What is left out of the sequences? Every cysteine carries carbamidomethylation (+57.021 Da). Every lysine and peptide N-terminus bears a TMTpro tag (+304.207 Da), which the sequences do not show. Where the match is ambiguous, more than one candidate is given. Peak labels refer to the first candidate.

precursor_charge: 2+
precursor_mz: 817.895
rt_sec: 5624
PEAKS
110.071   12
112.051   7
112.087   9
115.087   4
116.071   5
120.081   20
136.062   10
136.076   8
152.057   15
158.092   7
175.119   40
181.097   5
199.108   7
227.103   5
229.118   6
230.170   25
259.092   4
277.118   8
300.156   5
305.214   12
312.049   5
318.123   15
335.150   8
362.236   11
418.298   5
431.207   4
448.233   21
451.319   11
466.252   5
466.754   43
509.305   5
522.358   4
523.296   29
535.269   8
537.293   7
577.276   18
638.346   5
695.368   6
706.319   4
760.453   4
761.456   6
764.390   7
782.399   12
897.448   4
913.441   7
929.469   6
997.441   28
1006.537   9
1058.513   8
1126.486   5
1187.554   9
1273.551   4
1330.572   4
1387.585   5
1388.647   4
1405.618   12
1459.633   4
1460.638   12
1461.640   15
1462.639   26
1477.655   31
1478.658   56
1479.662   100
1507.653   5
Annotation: y1 +R = 175.119; y2 +C = 335.150; y3 +L = 448.233; y4 +E = 577.276; y5 +E = 706.319; y8 +GSF = 997.441; y9 +E = 1126.486; y10 +F = 1273.551; b1 +G = 362.236; b2 +F = 509.305; b3 +E = 638.346; b4 +G = 695.368; b5 +S = 782.399; b6 +F = 929.469; b7 +E = 1058.513; b8 +E = 1187.554; y1-NH3 = 158.092; y2-NH3 = 318.123; y3-NH3 = 431.207; b5-H2O = 764.390; immonium R-NH3 = 112.087; immonium F = 120.081; cleaved tag = 305.214
Top hit: GFEGSFEELCR, 0.99
Monoisotopic mass: 1633.7731 Da
Explained intensity: 33%
Bonds covered: 10 of 10
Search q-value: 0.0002
Taxon: Homo sapiens
Precursor neutral mass: 1633.775 Da
Order not fixed by the main ion series: none

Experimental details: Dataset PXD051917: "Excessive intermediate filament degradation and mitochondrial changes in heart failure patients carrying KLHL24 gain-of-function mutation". The sample was taken from Homo sapiens. The proteins had been digested by trypsin. Peptides were fragmented with HCD and the spectra were recorded on Orbitrap Exploris 480.